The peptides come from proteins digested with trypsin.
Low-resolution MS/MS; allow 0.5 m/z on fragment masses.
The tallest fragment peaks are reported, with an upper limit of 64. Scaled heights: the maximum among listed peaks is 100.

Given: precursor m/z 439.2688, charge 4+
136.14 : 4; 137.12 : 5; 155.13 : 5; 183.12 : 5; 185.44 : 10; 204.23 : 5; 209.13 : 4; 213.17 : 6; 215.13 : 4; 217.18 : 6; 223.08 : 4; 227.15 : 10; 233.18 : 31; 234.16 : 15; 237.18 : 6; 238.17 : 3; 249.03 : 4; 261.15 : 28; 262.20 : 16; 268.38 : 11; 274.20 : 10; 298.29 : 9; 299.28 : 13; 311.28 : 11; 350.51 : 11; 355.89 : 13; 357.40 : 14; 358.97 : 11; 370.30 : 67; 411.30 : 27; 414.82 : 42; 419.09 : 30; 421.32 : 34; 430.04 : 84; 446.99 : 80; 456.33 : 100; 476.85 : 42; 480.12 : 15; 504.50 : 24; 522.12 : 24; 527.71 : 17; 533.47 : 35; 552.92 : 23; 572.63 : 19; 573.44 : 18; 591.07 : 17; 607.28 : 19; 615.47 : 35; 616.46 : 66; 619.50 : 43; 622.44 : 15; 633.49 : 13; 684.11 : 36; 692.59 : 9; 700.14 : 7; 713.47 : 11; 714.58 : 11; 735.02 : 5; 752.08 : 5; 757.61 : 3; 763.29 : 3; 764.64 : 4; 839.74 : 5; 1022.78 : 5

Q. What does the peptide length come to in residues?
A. Its length is 16 residues.

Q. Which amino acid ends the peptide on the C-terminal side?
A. R, arginine.

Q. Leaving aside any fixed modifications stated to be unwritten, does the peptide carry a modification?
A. Yes, the following: a heavy SILAC label on K2, a heavy SILAC label on K3 and a heavy SILAC label on R16.

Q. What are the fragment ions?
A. y2 at 299.28 | y3 at 370.30 | b8-H2O++ at 411.30 | b9++ at 476.85 | b10++ at 533.47 | b11++ at 591.07 | y11++ at 607.28 | b12++ at 619.50 | b13-H2O++ at 684.11 | b8 at 839.74

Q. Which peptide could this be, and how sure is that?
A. AK[Label:13C(6)15N(2)]K[Label:13C(6)15N(2)]PTALIILDGFANR[Label:13C(6)15N(4)] (very strong)

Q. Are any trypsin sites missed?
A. Zero.

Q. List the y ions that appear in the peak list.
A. y2, y3 and y11.

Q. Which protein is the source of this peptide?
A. 2,3-bisphosphoglycerate-independent phosphoglycerate mutase (gpmI, P64269), residues 2 to 17.